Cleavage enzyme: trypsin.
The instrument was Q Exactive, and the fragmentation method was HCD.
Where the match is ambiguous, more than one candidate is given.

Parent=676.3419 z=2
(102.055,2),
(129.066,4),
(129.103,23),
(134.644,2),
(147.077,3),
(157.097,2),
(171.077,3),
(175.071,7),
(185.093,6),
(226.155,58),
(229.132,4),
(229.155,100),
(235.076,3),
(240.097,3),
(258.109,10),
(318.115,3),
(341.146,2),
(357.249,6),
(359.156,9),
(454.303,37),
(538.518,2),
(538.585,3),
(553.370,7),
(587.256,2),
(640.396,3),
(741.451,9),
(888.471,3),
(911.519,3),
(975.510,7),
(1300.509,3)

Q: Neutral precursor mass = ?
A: First m/z − 1.00728, then × 2: 1350.669 Da.

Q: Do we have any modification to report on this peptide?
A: Yes. Present: oxidation on M6.

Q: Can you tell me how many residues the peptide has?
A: A total of 13 residues.

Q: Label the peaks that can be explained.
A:
147.077 a2
175.071 b2
226.155 PK internal
229.155 y2
235.076 SM(+15.99) internal
258.109 b3-18
357.249 y3
359.156 b4-18
454.303 y4
553.370 y5
640.396 y6
741.451 y7
911.519 y9-64
975.510 y9

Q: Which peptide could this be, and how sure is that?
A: {"SSTTSM(+15.99)TSVPKPL": "99%"}